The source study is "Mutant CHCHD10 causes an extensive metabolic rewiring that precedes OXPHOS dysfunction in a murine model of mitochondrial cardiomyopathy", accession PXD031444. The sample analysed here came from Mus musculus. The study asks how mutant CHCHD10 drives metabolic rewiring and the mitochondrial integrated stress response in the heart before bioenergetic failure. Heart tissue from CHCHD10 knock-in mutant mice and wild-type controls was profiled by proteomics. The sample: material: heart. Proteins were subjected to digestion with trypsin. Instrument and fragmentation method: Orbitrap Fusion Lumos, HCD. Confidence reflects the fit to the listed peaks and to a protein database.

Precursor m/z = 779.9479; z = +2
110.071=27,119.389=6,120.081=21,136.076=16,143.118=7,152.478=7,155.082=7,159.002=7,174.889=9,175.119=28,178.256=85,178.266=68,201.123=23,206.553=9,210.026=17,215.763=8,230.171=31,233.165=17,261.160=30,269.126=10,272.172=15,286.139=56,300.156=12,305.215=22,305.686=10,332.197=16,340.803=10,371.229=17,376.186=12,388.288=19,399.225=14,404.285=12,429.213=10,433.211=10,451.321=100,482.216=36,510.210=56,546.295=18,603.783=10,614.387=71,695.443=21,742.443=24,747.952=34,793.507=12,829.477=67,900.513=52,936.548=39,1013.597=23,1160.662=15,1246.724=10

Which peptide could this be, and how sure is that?
VADIFLASQYK[TMTpro]
How sure: almost certain
Close rivals: n/a

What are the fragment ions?
immonium F (120.081), immonium Y (136.076), a2 (143.118), b3 (286.139), int. ADI (300.156), cleaved tag (305.215), int. FLA (332.197), a4 (371.229), int. DIF (376.186), b4 (399.225), y1 (451.321), b5 (546.295), y2 (614.387), y3 (742.443), y4 (829.477), y5 (900.513), y6 (1013.597), y7 (1160.662)

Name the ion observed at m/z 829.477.
The ion observed at m/z 829.477 is y4. It represents the last 4 residues (SQYK), charge 1+.

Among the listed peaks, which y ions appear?
y1, y2, y3, y4, y5, y6 and y7.

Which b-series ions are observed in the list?
b3, b4 and b5.

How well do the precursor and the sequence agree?
m/z calculated: 779.9436. Resulting error: +5.5 ppm.